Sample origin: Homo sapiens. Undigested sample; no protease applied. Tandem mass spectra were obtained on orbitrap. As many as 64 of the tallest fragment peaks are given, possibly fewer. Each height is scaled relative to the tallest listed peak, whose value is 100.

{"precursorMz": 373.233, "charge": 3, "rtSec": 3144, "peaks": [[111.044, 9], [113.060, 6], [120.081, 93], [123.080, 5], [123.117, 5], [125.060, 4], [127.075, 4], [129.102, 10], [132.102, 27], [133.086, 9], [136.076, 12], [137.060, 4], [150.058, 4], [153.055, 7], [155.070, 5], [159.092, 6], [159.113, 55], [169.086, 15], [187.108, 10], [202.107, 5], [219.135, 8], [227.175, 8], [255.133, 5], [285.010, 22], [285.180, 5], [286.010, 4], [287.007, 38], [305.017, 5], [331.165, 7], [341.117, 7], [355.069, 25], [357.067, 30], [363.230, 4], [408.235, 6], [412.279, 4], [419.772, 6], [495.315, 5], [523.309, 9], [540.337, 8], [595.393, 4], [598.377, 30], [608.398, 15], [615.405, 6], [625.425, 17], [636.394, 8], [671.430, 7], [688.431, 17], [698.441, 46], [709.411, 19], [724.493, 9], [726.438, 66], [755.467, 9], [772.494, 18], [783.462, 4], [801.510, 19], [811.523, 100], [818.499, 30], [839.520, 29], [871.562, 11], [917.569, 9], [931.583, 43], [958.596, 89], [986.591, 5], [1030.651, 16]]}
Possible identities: {"SVVRRQLFL": "99%"}
Modifications: none
Calculated mass: 1116.6768 Da
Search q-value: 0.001
Protein: Nucleoporin NUP188 (NUP188, Q5SRE5)
Protein positions: 1126-1134
Matched peaks:
| m/z | ion |
|---|---|
| 120.081 | imm F |
| 132.102 | y1 |
| 159.113 | a2 |
| 187.108 | b2 |
| 412.279 | int(VRR) |
| 540.337 | int(VRRQ) |
| 598.377 | b5 |
| 698.441 | a6 |
| 709.411 | b6-NH3 |
| 726.438 | b6 |
| 811.523 | a7 |
| 839.520 | b7 |
| 931.583 | y7 |
| 958.596 | a8 |
| 986.591 | b8 |
| 1030.651 | y8 |